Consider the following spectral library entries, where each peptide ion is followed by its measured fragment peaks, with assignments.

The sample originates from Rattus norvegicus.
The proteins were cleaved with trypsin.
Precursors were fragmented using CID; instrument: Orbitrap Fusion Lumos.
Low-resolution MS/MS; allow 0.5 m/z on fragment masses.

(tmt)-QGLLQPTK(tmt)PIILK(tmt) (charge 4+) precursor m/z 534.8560
    242.2   11
    245.3   2
    264.7   2
    269.7   2
    278.8   3
    321.3   43 b4++
    329.9   6
    376.3   14 y1
    385.2   25
    385.8   10
    407.0   19 y5++
    415.2   2 b2
    430.9   5
    436.4   24
    442.5   12
    450.8   16
    456.8   69 y8+++
    484.4   2
    489.3   9 y2
    490.2   2 y2 isotope
    493.0   2
    493.8   8
    497.1   2
    499.5   17 y9+++
    501.0   2
    506.4   11
    507.1   2
    512.4   3
    517.1   6
    521.1   3
    521.9   2
    526.1   11
    527.0   3
    528.3   46 b3
    529.3   11 b3 isotope
    544.2   9
    544.9   2
    550.4   4
    556.4   3
    582.0   14
    585.5   2
    588.0   10
    602.5   6 y3
    603.5   2 y3 isotope
    636.1   2 y7++
    641.4   16 b4
    642.4   6 b4 isotope
    654.4   2
    662.9   15 b8++
    663.6   12
    675.5   26 y8-H2O++
    676.2   19
    684.5   100 y8++
    685.1   96
    739.6   3
    748.6   3 y9++
    768.3   4
    769.5   23 b5
    770.5   8 b5 isotope
    771.3   2
    812.6   15 y5
    813.5   5 y5 isotope
    816.0   3
    824.7   4
Conf.: 0.99

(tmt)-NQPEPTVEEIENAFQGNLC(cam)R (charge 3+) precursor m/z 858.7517
    335.2   6 y2
    448.2   4 y3
    472.3   3 b2
    562.3   5 y4
    563.1   2
    602.2   3
    619.3   28 y5
    620.3   7 y5 isotope
    627.2   5
    628.0   3
    684.0   8 b10++
    698.4   8 b4
    712.3   3
    713.3   2
    730.4   3 y6-NH3
    747.4   14 y6
    748.5   8
    767.9   3
    768.5   40
    769.3   2
    793.8   2
    805.6   2 b12++
    825.4   5
    826.4   3
    832.1   3
    841.1   100 b13++
    842.1   9
    847.5   8
    850.1   37
    877.4   2 y7-NH3
    891.6   4
    892.6   5
    894.4   15 y7
    895.4   5 y7 isotope
    905.8   5
    906.5   3
    914.7   17 b14++
    965.5   4 y8
    970.0   3
    978.3   2
    995.6   8 b7
    996.5   3 b7 isotope
    1004.6   4
    1005.6   7
    1007.3   13 b16++
    1062.6   3 y9-NH3
    1063.9   2
    1079.6   5 y9
    1080.5   2 y9 isotope
    1112.1   5
    1120.9   35 b18++
    1121.7   7
    1124.6   3 b8
    1190.7   3
    1191.7   10 b19-H2O++
    1192.6   4
    1200.8   2
    1208.6   3 y10
    1253.6   3 b9
    1320.8   3
    1366.7   3 b10
    1367.8   2 b10 isotope
    1434.8   3
    1495.7   3 b11
Conf.: 0.99

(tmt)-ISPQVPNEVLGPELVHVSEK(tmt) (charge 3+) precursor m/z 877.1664
    376.3   45 y1
    433.3   48
    548.1   38
    592.3   61 y3
    633.9   27 y9++
    662.6   44 y10++
    691.4   30 y4
    719.3   29 y11++
    735.5   31
    750.7   26
    754.4   78 b5
    755.5   56
    770.1   27
    796.6   51
    807.2   31
    814.6   28
    817.6   49
    828.5   70 y5
    829.5   45 y5 isotope
    835.9   30
    836.8   28
    840.2   34
    845.2   27
    847.9   41
    850.6   34
    851.8   57
    853.2   28
    856.4   42
    857.6   29
    861.6   54
    862.3   48
    863.4   28
    865.8   56
    867.1   40
    869.1   27
    900.5   30
    904.7   26
    921.7   27
    924.3   25
    927.8   59
    928.7   31
    939.4   43
    948.9   47
    961.2   25 b16-H2O++
    970.6   41
    976.9   27
    992.5   42
    1020.2   100
    1022.3   51
    1027.2   37
    1056.8   26
    1061.6   53
    1063.9   26
    1100.4   47
    1101.5   25
    1125.4   28
    1128.6   52
    1144.8   40
    1164.5   28
    1229.8   29
    1306.9   31 b10
    1307.8   30 b10 isotope
    1323.9   28 y10
    1324.8   29 y10 isotope
Conf.: 0.99

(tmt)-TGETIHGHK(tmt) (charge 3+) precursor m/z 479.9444
    195.1   16
    230.2   22
    257.2   22 y2++
    268.2   9
    285.7   43 y3++
    314.2   4
    345.3   14
    354.3   80 y4++
    375.3   4
    376.2   62 y1
    377.2   7 y1 isotope
    410.8   5 y5++
    415.7   5
    421.0   14
    425.9   4 b6-H2O++
    434.7   54 b6++
    435.4   9
    446.9   16
    447.9   33
    452.4   4 y6-H2O++
    458.7   35
    459.6   8
    461.3   24 y6++
    462.0   12
    463.2   45 b7++
    463.8   15
    465.3   19
    468.0   10
    471.0   9
    474.0   98 p-H2O+++
    513.3   61 y2
    514.3   9 y2 isotope
    517.5   43
    518.4   9
    531.9   21 b8++
    540.7   14
    541.4   5
    569.4   5
    570.3   100 y3
    571.3   16 y3 isotope
    600.3   5 b4-H2O
    605.0   7
    618.3   27 b4
    619.2   5 b4 isotope
    631.7   4
    632.5   5
    640.2   11
    641.1   29
    642.1   26
    687.4   5
    703.4   13
    707.4   11 y4
    713.4   9 b5-H2O
    730.5   6
    731.4   96 b5
    732.4   19 b5 isotope
    800.6   8
    801.5   9
    802.5   17
    803.5   6
    804.5   5
    868.4   19 b6
    869.5   6 b6 isotope
    925.5   8 b7
Conf.: 0.99

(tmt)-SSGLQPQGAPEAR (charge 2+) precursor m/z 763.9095
    246.2   19 y2
    317.3   4 b1
    412.2   4
    455.2   11 y4-NH3
    461.2   10 b3
    472.2   15 y4
    543.2   5 y5
    546.4   7 a4
    574.3   21 b4
    591.4   5
    600.3   12 y6
    631.3   6
    641.2   9
    659.3   4
    674.3   12 a5
    686.8   4
    689.7   5
    702.4   100 b5
    707.8   6
    710.3   14 y7-H2O
    711.2   4 y7-H2O isotope
    714.8   6
    715.6   9
    727.9   12
    729.0   4
    731.1   7
    731.9   93
    732.7   7
    733.7   4
    734.8   7
    735.4   4
    736.7   8
    741.3   7
    742.0   7
    743.7   4
    744.6   6
    745.9   56
    747.6   7
    748.8   14
    751.6   10
    755.0   36 p-H2O++
    782.0   6
    825.5   95 y8
    847.3   5
    848.3   4
    896.5   6
    918.1   5
    927.6   13 b7
    953.5   8 y9
    984.6   8 b8
    1055.6   52 b9
    1066.5   6 y10
    1067.5   4 y10 isotope
    1068.5   6
    1123.6   11 y11
    1210.7   16 y12
    1281.7   34 b11
    1297.7   13
    1352.8   10 b12
    1368.7   7
    1369.7   12
    1370.8   19
    1371.7   9
    1372.8   11
Conf.: 0.99